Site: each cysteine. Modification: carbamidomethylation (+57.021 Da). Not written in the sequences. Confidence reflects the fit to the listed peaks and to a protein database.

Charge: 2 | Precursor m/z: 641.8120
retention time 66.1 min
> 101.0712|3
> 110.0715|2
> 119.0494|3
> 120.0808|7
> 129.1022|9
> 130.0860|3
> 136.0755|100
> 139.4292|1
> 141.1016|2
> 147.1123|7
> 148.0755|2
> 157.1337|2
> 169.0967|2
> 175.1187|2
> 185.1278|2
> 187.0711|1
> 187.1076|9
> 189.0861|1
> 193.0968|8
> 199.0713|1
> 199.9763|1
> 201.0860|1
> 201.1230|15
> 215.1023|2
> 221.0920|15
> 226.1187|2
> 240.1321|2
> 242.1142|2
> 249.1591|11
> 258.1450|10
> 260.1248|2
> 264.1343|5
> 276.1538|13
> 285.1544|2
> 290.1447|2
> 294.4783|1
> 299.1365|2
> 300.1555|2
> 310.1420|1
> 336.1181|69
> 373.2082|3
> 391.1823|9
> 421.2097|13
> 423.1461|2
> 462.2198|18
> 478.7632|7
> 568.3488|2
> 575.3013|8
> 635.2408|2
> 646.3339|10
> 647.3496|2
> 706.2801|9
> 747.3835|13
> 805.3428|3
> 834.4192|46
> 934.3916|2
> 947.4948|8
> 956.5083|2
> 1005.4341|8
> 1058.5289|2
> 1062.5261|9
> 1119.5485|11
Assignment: YGDISTAIADEK
Posterior probability: 99%
Formula: C55H87N13O22
Error: +0.5 ppm
Explained intensity: 77%
Cleavages seen: 11 of 11
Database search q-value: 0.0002
Stretches of unproven order: none
Peak identities:
> 101.0712|3 = ?
> 110.0715|2 = ?
> 119.0494|3 = ?
> 120.0808|7 = ?
> 129.1022|9 = y1-H2O
> 130.0860|3 = y1-NH3
> 136.0755|100 = Y immonium
> 139.4292|1 = ?
> 141.1016|2 = ?
> 147.1123|7 = y1
> 148.0755|2 = ?
> 157.1337|2 = internal AI-CO
> 169.0967|2 = ?
> 175.1187|2 = ?
> 185.1278|2 = internal AI
> 187.0711|1 = internal AD
> 187.1076|9 = ?
> 189.0861|1 = internal ST
> 193.0968|8 = a2
> 199.0713|1 = ?
> 199.9763|1 = ?
> 201.0860|1 = ?
> 201.1230|15 = internal IS
> 215.1023|2 = ?
> 221.0920|15 = b2
> 226.1187|2 = ?
> 240.1321|2 = ?
> 242.1142|2 = internal STA-H2O
> 249.1591|11 = ?
> 258.1450|10 = y2-H2O
> 260.1248|2 = internal STA
> 264.1343|5 = ?
> 276.1538|13 = y2
> 285.1544|2 = ?
> 290.1447|2 = ?
> 294.4783|1 = ?
> 299.1365|2 = ?
> 300.1555|2 = internal IAD
> 310.1420|1 = ?
> 336.1181|69 = b3
> 373.2082|3 = internal ISTA
> 391.1823|9 = y3
> 421.2097|13 = ?
> 423.1461|2 = ?
> 462.2198|18 = y4
> 478.7632|7 = ?
> 568.3488|2 = ?
> 575.3013|8 = y5
> 635.2408|2 = ?
> 646.3339|10 = y6
> 647.3496|2 = ?
> 706.2801|9 = ?
> 747.3835|13 = y7
> 805.3428|3 = ?
> 834.4192|46 = y8
> 934.3916|2 = ?
> 947.4948|8 = y9
> 956.5083|2 = ?
> 1005.4341|8 = ?
> 1058.5289|2 = ?
> 1062.5261|9 = y10
> 1119.5485|11 = y11

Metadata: Protein digestion was performed with trypsin. Instrument: Q Exactive HF (fragmentation by HCD).